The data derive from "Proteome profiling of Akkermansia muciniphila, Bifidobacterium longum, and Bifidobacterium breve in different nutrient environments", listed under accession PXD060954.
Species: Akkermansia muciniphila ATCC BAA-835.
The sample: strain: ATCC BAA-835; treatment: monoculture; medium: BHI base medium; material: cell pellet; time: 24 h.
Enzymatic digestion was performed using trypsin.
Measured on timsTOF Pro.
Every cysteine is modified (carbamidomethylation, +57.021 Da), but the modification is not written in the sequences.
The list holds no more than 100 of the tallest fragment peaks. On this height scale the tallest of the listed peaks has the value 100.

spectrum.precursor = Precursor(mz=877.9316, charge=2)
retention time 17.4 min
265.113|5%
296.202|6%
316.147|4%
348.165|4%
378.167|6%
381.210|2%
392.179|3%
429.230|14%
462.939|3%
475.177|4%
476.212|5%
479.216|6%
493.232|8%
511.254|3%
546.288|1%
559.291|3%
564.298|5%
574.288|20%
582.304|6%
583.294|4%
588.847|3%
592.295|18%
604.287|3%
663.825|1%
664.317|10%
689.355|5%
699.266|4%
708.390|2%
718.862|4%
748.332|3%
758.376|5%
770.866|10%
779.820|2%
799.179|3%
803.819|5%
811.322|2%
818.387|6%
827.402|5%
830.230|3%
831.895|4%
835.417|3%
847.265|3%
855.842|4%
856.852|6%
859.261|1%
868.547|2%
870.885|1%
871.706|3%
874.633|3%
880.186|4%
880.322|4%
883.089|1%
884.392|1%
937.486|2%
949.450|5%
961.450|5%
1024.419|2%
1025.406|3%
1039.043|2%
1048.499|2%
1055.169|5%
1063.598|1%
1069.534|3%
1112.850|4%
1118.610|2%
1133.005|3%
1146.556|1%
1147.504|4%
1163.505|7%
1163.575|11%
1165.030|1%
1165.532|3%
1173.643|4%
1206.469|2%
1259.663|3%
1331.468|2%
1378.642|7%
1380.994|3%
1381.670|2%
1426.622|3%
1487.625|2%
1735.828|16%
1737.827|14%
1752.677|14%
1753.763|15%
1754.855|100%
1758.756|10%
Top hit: LTVDYPEGSSPSFTVR (probable, 90%)
Elemental formula: C78H119N19O27 | Mass error: -2.1 ppm | Bonds covered: 5 of 15 | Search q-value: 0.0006 | From protein: Peptidase M60 domain-containing protein (Amuc_0908, B2UQK5) | Protein positions: 142-157 | Precursor neutral mass: 1753.849 Da | Residues whose order the peaks leave open: L1-T2, V3-D4, G8-R16
Explained peaks:
mz,ion
296.20,b3-18
429.23,b4
574.29,b5-18
592.30,b5
663.83,y12^2+
689.36,b6
770.87,y14^2+
818.39,b7
937.49,y9
1048.50,y10-18
1146.56,y11-17
1163.58,y11
1754.86,prec
Likely interfering peptide: NTDGSTDYGILQINSR [z=2] - b5 475.18, b10 1024.42, y9 1063.60, b13 1378.64